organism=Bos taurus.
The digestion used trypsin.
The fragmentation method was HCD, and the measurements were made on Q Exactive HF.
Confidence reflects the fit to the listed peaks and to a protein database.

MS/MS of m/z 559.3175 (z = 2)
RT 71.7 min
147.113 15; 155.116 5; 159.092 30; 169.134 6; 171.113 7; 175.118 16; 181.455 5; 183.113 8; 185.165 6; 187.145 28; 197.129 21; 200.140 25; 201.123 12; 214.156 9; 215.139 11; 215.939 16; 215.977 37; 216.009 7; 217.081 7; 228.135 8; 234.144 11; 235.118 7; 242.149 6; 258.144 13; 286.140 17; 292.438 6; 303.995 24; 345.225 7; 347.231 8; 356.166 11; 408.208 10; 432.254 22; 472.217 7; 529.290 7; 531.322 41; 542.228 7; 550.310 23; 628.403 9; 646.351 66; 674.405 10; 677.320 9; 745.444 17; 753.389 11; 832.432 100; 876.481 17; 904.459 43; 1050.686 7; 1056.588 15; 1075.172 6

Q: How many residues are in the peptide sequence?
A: It contains 10 residues.

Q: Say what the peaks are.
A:
147.113	y1 +K
234.144	y2 +S
347.231	y3 +I
674.405	y6 +DLV
745.444	y7 +A
876.481	y8 +M
242.149	b2 +QL
356.166	b3-17
542.228	b5-17
753.389	b7-18
214.156	a2
550.310	precursor-18^2+

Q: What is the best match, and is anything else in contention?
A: QLMADLVISK - 99%
Apparently also in the isolation window: DGIWDVSVAR/2 at m/z 559.29, with y1 175.118, b3 286.140, y3 345.225, y4 432.254, b4 472.217, y5 531.322, y6 646.351, y7 832.432